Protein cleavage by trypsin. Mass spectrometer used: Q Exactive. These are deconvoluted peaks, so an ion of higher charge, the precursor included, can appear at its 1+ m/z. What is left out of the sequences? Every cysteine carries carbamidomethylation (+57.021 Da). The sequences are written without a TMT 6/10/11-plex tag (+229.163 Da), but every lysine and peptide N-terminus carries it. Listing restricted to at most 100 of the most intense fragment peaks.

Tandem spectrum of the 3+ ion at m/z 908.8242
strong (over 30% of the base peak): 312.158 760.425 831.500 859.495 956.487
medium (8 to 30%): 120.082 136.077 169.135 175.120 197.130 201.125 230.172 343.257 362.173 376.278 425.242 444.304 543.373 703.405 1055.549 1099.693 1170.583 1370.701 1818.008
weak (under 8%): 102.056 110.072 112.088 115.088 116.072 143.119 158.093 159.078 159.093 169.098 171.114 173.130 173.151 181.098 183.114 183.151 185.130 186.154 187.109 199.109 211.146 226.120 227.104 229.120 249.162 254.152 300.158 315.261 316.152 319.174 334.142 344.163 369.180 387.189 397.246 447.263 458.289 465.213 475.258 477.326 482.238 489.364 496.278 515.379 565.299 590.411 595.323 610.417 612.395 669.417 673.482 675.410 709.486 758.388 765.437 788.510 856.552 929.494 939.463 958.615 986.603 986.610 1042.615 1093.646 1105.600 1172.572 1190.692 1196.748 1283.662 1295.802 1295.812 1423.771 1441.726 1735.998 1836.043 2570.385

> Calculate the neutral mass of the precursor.
The expression (m/z − 1.00728) × 3 evaluates to 2723.451 Da.

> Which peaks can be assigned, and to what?
175.120 y1, 319.174 y3, 482.238 y4, 595.323 y5, 758.388 y6, 956.487 y8, 1055.549 y9, 1170.583 y10, 1283.662 y11, 1370.701 y12, 343.257 b1, 444.304 b2, 543.373 b3, 703.405 b4, 760.425 b5, 859.495 b6, 158.093 y1-NH3, 465.213 y4-NH3, 939.463 y8-NH3, 315.261 a1, 515.379 a3, 675.410 a4, 831.500 a6, 159.078 internal-AS, 169.135 internal-VP-CO, 171.114 internal-PT-CO, 173.130 internal-TV-CO, 181.098 internal-PT-H2O, 183.114 internal-TV-H2O, 185.130 internal-LA, 197.130 internal-VP, 199.109 internal-PT, 201.125 internal-TV, 229.120 internal-DL, 254.152 internal-GVP, 300.158 internal-DLA, 312.158 internal-PVD, 316.152 internal-SID, 344.163 internal-PTY-H2O, 362.173 internal-PTY, 387.189 internal-DLAS, 425.242 internal-PVDL, 475.258 internal-PTYI, 496.278 internal-PVDLA, 112.088 imm(R-NH3), 136.077 imm(Y), 230.172 tag ion

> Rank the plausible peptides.
LTVCGVPVDLASIDVPTYIYGSR (99%)

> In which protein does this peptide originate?
Poly(3-hydroxyalkanoate) polymerase subunit PhaC (phaC, P23608), residues 456 to 478.

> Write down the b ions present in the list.
b1, b2, b3, b4, b5 and b6.